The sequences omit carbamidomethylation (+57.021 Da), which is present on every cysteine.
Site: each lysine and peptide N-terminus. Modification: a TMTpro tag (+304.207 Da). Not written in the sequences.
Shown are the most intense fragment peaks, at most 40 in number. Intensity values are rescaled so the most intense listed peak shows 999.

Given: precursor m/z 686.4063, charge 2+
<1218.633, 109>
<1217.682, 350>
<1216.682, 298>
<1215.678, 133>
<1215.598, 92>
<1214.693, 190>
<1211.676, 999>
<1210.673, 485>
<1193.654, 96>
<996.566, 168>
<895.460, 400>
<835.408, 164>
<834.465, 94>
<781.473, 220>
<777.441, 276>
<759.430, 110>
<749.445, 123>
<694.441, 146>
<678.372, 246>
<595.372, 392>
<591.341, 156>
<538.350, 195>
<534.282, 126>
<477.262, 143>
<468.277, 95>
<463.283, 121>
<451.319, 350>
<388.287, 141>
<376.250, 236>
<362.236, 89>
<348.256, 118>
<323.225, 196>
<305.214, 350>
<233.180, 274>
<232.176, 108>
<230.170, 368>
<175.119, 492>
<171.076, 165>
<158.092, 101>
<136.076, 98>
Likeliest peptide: ATNSVGSK
Conf.: very strong, 99%
Formula: C46[13C]14H104N12[15N]4O19
Monoisotopic mass: 1370.8015 Da
Precursor mass error: -2.5 ppm
Explained intensity: 35%
Cleavages seen: 6 of 7
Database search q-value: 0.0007
Organism: Homo sapiens
Explained peaks:
- 451.319: y1
- 538.350: y2
- 595.372: y3
- 694.441: y4
- 781.473: y5
- 996.566: y7
- 376.250: b1
- 591.341: b3
- 678.372: b4
- 777.441: b5
- 834.465: b6
- 759.430: b5-H2O
- 348.256: a1
- 749.445: a5
- 305.214: intact tag

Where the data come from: The sample comes from Homo sapiens. The digestion used trypsin. Run on Orbitrap Exploris 480, fragmented with HCD.